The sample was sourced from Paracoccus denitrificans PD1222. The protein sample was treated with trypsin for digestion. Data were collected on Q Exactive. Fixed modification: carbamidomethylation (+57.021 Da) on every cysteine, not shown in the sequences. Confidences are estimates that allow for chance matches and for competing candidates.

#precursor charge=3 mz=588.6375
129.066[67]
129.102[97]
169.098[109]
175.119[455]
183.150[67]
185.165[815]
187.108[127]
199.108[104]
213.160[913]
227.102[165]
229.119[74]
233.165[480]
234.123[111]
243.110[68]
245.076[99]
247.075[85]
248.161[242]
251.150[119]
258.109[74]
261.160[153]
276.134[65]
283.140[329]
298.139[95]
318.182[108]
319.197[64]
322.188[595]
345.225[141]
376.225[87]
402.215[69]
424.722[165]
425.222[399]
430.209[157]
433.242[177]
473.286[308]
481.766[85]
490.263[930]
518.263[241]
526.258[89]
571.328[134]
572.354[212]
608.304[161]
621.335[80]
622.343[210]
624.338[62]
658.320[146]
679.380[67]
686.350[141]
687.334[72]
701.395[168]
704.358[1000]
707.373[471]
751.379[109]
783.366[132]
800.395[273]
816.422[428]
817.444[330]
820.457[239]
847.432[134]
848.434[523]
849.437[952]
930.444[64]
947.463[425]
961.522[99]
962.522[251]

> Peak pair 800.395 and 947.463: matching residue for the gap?
A difference of 147.068 is observed; it matches phenylalanine (F), residue mass 147.068.

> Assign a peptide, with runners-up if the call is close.
- LFGAEPANFLDVGGGATK (very high)

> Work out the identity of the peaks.
704.358 is y8 | 490.263 is y6 | 233.165 is a2 | 947.463 is b9 | 817.444 is y9 | 283.140 is internal PAN | 800.395 is b8 | 248.161 is y2 | 518.263 is b5 | 433.242 is y5 | 430.209 is internal PANF | 261.160 is b2 | 658.320 is internal PANFLD | 686.350 is b7 | 783.366 is b8-NH3 | 318.182 is b3 | 129.102 is y1-H2O | 298.139 is internal AEP | 258.109 is internal GAE | 687.334 is y8-NH3 | 243.110 is internal GGGA | 276.134 is internal FGA | 319.197 is y3 | 930.444 is b9-NH3